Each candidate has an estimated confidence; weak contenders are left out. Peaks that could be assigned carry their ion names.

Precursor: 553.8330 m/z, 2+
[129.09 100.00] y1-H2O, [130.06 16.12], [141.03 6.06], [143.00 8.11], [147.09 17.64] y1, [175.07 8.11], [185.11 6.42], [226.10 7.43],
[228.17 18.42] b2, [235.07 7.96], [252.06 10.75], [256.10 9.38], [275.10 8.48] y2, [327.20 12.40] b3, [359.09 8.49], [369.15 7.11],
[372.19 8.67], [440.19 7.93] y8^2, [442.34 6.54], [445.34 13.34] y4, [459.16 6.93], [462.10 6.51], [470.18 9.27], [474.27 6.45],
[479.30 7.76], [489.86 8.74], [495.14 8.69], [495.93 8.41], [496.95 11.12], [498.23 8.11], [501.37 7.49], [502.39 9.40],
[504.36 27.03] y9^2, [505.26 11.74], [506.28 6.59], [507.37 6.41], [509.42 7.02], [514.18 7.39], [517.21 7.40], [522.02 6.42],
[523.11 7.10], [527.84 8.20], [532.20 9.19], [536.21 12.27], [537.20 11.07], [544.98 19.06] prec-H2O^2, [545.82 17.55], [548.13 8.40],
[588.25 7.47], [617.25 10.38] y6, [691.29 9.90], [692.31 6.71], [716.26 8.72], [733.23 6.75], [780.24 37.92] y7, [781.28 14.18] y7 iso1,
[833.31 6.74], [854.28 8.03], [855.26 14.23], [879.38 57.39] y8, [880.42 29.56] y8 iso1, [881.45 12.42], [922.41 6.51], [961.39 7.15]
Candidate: VKVYGDGLKK [near certain, 99%]
Mods: none | Formula: C51H87N13O14 | Calculated mass: 1105.6495 Da | Protein: Calponin-homology (CH) domain-containing protein (A0A913WYH0) | Residues: 2648-2657 | Residues the ladder does not order: G5-D6, G7-L8

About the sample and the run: This one is from Exaiptasia diaphana. Sample conditions: material: host tissue fraction (symbionts removed). The proteins underwent trypsin digestion. MS/MS on Orbitrap Fusion Lumos, fragmentation by HCD. Fragment tolerance: 0.5 m/z.